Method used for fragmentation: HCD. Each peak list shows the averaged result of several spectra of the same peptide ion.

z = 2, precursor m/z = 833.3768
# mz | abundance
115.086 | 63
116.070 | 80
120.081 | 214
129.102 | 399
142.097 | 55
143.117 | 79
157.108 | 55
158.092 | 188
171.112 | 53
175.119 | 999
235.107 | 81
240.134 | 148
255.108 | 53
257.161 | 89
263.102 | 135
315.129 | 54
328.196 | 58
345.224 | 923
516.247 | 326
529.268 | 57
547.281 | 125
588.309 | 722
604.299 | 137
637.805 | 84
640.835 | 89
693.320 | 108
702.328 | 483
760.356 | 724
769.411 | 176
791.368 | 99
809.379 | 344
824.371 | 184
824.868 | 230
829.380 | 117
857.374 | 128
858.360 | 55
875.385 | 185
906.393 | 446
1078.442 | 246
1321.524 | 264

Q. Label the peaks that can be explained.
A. 175.119 = y1+, 345.224 = y3+, 588.309 = y6+, 760.356 = y8+, 875.385 = y9+, 516.247 = y10++, 637.805 = y12++, 702.328 = y13++, 263.102 = b2+, 791.368 = b6+, 906.393 = b7+, 1078.442 = b9+, 1321.524 = b12+, 157.108 = y1-H2O+, 158.092 = y1-NH3+, 257.161 = y2-NH3+, 328.196 = y3-NH3+, 857.374 = y9-H2O+, 858.360 = y9-NH3+, 693.320 = y13-H2O++, 235.107 = a2+, 824.371 = precursor-H2O++, 824.868 = precursor-NH3++, 143.117 = int. AV-CO, 171.112 = int. AV, 315.129 = int. GADA, 529.268 = int. EKDR, 120.081 = imm F

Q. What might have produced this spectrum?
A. FDEKDRN[Deamidated]GDGADAVR (0.99)